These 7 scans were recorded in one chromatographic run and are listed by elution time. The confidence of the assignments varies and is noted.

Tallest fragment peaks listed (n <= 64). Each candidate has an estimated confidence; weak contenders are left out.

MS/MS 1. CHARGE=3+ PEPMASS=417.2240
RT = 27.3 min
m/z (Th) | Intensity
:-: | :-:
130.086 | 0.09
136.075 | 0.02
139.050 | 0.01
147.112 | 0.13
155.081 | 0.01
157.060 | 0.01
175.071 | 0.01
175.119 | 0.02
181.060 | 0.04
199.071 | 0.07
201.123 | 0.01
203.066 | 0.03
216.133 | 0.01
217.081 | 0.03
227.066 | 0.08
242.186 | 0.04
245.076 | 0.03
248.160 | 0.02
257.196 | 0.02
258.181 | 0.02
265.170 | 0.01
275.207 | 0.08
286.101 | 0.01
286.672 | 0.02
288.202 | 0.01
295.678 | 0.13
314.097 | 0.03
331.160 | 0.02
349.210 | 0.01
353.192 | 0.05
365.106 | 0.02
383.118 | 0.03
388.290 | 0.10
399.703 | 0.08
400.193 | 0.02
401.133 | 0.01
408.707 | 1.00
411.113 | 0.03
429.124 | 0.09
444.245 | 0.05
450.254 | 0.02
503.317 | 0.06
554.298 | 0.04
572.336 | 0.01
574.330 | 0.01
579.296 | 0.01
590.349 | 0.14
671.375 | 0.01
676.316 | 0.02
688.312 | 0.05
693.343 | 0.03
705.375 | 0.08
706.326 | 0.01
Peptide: SKDIINETTTK - high
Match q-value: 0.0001; Order not shown by the fragments: S1-K2
What each peak is:
mz,ion
147.112,y1+
130.086,y1-NH3+
444.245,b4+
693.343,y6+
331.160,b3+
676.316,y6-NH3+
450.254,y4+
248.160,y2+
349.210,y3+
216.133,b2+
671.375,b6+
579.296,y5+

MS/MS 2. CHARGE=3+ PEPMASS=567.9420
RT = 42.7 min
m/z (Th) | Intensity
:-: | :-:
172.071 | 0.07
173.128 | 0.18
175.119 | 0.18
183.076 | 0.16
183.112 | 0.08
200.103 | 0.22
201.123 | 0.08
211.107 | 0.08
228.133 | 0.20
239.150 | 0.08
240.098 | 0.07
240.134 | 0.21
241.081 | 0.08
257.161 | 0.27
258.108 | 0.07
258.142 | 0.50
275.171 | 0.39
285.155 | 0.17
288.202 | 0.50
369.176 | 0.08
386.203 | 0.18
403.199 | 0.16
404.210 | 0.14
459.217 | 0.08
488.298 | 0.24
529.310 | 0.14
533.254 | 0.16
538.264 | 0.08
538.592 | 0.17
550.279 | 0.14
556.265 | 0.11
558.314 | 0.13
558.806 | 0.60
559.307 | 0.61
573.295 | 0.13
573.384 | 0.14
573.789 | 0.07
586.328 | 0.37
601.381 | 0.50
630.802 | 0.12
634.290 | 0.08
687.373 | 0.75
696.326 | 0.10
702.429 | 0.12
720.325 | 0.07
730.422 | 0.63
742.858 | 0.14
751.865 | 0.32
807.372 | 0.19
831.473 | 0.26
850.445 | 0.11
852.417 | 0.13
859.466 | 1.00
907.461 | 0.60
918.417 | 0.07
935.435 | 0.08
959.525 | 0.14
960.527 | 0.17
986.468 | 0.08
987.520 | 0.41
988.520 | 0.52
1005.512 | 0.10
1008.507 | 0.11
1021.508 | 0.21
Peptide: AQEIDHSNEFKDLR - high
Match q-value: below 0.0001; Protein match: Isovaleryl-CoA dehydrogenase, mitochondrial (Ivd, A0A9J7G720); Position in protein: 64-77; Order not shown by the fragments: A1-Q2, E3-I4, D5-H6, S7-D12
What each peak is:
mz,ion
288.202,y2+
751.865,y12++
257.161,y4-H2O++
200.103,b2+
386.203,y3-NH3+
175.119,y1+
183.076,b2-NH3+
742.858,y12-H2O++
630.802,y10++
1008.507,y8+
Likely co-fragmented peptide: RAFLIEEQK (2+, m/z 567.32): y2+ 275.171, b4+ 488.298, y4+ 533.254, b5+ 601.381, b6+ 730.422, b7+ 859.466, b8+ 987.520

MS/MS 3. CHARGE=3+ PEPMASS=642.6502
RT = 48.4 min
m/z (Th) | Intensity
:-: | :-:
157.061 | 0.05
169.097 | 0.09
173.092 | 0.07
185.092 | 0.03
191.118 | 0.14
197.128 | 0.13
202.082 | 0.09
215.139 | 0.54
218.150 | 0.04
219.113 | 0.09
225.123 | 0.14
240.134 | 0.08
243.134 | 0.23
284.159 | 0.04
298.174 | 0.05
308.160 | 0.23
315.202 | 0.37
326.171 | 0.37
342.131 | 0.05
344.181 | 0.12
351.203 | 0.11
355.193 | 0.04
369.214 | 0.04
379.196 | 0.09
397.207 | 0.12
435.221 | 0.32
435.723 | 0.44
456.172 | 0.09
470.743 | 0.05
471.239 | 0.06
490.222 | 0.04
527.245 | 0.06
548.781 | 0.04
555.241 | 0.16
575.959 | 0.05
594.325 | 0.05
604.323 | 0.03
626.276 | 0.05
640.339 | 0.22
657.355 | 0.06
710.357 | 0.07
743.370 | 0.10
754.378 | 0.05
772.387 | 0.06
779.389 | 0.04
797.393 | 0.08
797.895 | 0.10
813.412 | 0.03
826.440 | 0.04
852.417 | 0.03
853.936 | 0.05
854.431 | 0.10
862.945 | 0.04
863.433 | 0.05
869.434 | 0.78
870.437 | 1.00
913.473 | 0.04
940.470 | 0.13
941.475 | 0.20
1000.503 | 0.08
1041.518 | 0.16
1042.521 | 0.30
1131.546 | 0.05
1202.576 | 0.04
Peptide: SNPAAPSVAMSSSVPHSTAK - high
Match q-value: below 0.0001; Order not shown by the fragments: S1-N2, P3-A5, P6-V8, S13-V14, P15-T18, A19-K20
What each peak is:
mz,ion
640.339,y6+
743.370,y15++
854.431,y18-H2O++ 13C
202.082,b2+
1000.503,y10+
1131.546,y11+
853.936,y18-H2O++
913.473,y9+
1202.576,y12+
218.150,y2+
826.440,y8+
Likely co-fragmented peptide: ELTAPDENVPAK (2+, m/z 642.33): b2+ 243.134, y3+ 315.202, b3+ 344.181, y6+ 657.355, y7+ 772.387, y8+ 869.434, y9+ 940.470, y10+ 1041.518

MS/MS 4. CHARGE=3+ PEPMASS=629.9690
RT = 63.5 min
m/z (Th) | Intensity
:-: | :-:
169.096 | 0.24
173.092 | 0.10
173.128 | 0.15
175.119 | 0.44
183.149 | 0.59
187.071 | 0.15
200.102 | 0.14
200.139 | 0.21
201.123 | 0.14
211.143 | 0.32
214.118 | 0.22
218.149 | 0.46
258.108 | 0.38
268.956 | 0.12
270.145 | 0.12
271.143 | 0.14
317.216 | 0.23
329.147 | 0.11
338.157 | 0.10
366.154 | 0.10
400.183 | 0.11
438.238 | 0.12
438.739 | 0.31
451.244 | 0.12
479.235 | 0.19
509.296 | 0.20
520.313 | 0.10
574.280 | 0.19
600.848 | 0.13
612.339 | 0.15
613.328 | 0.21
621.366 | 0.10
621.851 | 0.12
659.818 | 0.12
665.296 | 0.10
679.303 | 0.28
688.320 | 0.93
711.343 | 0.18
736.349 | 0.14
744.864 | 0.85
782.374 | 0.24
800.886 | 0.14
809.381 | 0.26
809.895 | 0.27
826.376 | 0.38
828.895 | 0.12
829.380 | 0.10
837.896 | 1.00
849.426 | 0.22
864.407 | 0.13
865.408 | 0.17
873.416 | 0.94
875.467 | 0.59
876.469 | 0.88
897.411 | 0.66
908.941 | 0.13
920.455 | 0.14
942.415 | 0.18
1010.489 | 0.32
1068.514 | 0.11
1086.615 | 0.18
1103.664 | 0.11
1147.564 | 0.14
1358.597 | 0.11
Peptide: AAAGELGGNHLAFSC(+57.02)DVAK - very high
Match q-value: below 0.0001; Protein match: 3-oxoacyl-[acyl-carrier-protein] reductase (Cbr4, G3H3B9); Position in protein: 41-59; Order not shown by the fragments: G8-N9, S14-D16, A18-K19
What each peak is:
mz,ion
837.896,y16++
873.416,y17++
688.320,y13++
744.864,y14++
897.411,y8+
218.149,y2+
826.376,y7+
258.108,internal AGE
1010.489,y9+
679.303,y6+
809.381,y15++
317.216,y3+
214.118,b3+
200.139,y2-H2O+
574.280,y10++
187.071,internal GE
800.886,y15-NH3++
271.143,b4+
1147.564,y10+
201.123,y2-NH3+
200.102,internal AAG
736.349,y14-NH3++
908.941,y18++
864.407,y17-H2O++
828.895,y16-H2O++
659.818,y12++
400.183,b5+
1358.597,y13-NH3+
329.147,internal AAGE
829.380,y16-NH3++
366.154,internal GGNH

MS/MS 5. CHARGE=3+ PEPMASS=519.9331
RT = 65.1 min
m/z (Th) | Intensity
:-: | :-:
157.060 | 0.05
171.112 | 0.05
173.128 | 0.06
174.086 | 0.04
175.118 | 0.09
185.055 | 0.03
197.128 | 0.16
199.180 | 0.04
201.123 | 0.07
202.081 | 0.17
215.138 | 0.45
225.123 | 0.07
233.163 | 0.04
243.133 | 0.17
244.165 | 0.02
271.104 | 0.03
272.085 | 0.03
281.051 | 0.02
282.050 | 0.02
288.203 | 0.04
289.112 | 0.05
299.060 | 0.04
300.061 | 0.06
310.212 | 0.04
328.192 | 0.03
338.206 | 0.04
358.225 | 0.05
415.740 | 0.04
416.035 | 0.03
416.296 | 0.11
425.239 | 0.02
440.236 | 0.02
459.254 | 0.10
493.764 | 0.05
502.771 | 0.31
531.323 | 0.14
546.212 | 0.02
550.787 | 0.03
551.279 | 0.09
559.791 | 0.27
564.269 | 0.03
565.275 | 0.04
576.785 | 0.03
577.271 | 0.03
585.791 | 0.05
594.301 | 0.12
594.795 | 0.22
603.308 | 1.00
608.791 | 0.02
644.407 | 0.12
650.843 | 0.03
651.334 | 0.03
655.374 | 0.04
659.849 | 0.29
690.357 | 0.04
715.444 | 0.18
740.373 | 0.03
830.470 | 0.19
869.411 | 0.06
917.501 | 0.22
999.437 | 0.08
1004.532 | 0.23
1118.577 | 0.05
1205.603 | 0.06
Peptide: FLAPEAGGRDSPGGAR - low
What each peak is:
mz,ion
175.118,y1+
551.279,b11++
233.163,a2+
565.275,y12++

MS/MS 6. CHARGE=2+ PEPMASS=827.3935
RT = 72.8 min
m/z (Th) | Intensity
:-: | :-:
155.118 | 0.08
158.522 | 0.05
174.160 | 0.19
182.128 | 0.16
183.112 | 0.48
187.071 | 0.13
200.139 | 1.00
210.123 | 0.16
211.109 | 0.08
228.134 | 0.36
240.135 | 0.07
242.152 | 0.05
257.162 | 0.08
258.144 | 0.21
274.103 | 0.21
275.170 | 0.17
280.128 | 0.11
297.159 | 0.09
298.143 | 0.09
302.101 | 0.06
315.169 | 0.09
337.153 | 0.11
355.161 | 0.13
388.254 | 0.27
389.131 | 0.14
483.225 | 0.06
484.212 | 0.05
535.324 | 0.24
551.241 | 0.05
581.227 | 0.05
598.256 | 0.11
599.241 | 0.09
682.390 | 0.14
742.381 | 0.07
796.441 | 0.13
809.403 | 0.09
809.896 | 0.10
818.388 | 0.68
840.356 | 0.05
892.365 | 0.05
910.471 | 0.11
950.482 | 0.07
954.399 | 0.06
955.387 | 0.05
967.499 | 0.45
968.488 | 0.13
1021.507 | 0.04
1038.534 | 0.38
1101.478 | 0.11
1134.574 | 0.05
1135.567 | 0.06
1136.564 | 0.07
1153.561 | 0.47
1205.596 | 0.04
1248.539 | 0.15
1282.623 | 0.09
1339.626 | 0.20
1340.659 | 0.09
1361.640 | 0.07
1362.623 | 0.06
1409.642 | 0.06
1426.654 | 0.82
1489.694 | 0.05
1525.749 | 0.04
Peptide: QVSGEDAGNNFFLQK - very high
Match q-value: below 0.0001; Order not shown by the fragments: Q1-V2, G4-E5, Q14-K15
What each peak is:
mz,ion
200.139,a2+
1426.654,y13+
818.388,p-H2O++
1153.561,y10+
967.499,y8+
1038.534,y9+
228.134,b2+
388.254,y3+
535.324,y4+
274.103,internal SGE
258.144,y2-NH3+
1339.626,y12+
275.170,y2+
210.123,b2-H2O+
1248.539,b12-H2O+
389.131,internal SGED
682.390,y5+
187.071,internal GE
355.161,b4-NH3+
796.441,y6+
910.471,y7+
315.169,b3+
298.143,b3-NH3+
297.159,b3-H2O+
211.109,b2-NH3+
257.162,y2-H2O+
1409.642,y13-NH3+
954.399,b10-H2O+
483.225,b5-H2O+
840.356,b9-H2O+
1021.507,y9-NH3+

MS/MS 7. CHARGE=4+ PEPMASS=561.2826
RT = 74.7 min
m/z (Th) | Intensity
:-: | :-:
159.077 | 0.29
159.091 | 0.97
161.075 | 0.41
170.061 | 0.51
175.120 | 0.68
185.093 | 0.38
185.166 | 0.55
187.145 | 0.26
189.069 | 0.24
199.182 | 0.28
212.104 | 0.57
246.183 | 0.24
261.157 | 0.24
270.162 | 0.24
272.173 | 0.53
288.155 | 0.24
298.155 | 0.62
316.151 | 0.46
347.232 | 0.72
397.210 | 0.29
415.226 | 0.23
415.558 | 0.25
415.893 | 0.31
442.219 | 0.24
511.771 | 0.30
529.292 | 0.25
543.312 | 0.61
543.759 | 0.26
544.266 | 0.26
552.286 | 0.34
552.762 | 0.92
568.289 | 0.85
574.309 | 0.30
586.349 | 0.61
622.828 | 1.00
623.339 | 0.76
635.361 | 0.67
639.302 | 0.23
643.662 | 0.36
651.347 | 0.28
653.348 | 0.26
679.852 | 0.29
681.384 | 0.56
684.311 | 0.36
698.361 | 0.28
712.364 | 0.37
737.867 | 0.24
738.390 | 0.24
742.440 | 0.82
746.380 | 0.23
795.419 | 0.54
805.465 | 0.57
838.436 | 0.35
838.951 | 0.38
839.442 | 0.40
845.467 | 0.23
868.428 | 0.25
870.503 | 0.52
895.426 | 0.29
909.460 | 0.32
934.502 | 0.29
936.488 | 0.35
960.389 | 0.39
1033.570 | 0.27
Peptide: WKPPM(+15.99)IDNPNYQGVWKPR - very high
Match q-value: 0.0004; Order not shown by the fragments: W1-D7, G13-V14, W15-K16
What each peak is:
mz,ion
622.828,y10++
159.091,imm. W
742.440,y6+
175.120,y1+
298.155,b2-NH3+
586.349,y4+
272.173,y2+
870.503,y7+
415.893,y10+++ 13C
574.309,y9++
679.852,y11++
1033.570,y8+
415.558,y10+++
639.302,b5-NH3+

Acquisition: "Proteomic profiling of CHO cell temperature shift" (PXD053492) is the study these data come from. Sample origin: Cricetulus griseus. Conditions of this sample: strain: CHO-K1 (monoclonal antibody producing); material: cells; medium: SFM-II; treatment: temperature shift to 31 °C. Proteins were proteolysed with trypsin. Mass spectrometer: Orbitrap Eclipse. Fragmentation method: HCD.